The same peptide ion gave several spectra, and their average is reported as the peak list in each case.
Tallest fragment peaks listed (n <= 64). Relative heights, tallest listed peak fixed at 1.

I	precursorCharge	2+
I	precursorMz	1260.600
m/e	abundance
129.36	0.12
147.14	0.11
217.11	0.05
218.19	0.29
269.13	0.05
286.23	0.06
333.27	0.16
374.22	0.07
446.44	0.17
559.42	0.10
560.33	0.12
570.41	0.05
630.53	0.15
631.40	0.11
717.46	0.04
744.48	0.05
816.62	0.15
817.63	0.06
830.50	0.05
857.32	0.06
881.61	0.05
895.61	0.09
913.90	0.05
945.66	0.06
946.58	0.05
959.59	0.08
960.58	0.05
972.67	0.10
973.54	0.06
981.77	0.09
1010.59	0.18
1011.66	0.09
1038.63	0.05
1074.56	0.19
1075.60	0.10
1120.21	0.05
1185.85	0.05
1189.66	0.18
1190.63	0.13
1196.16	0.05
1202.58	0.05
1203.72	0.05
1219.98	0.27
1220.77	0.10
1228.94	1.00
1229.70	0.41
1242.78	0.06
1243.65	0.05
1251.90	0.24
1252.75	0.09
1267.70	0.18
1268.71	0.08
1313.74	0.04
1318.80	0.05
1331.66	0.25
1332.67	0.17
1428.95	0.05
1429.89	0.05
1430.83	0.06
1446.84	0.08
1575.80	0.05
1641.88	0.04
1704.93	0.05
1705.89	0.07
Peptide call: ERVNAM(+15.99)IEDQEPFEGEALLDAK
Estimated confidence: confident
Modifications: oxidation on M6 | Formula: C107H170N28O40S | Monoisotopic mass: 2519.1850 Da | Backbone bonds with an ion: 18 of 21
Fragment assignments:
m/z 147.14: y1
m/z 218.19: y2
m/z 269.13: b2-NH3
m/z 286.23: b2
m/z 333.27: y3
m/z 446.44: y4
m/z 559.42: y5
m/z 570.41: b5
m/z 630.53: y6
m/z 717.46: b6
m/z 816.62: y8
m/z 817.63: y8 isotope
m/z 830.50: b7
m/z 881.61: b15++
m/z 945.66: y9
m/z 959.59: b8
m/z 960.58: b8 isotope
m/z 972.67: b17-H2O++
m/z 981.77: b17++
m/z 1074.56: b9
m/z 1189.66: y11
m/z 1190.63: y11 isotope
m/z 1196.16: y21++
m/z 1202.58: b10
m/z 1203.72: b10 isotope
m/z 1251.90: prec-H2O++
m/z 1313.74: b11-H2O
m/z 1318.80: y12
m/z 1331.66: b11
m/z 1332.67: b11 isotope
m/z 1429.89: y13-NH3
m/z 1446.84: y13
m/z 1575.80: b13
m/z 1704.93: b14

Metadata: The biological source of the sample is Zea mays. Frag. method: HCD. Low-resolution MS/MS; allow 0.5 m/z on fragment masses.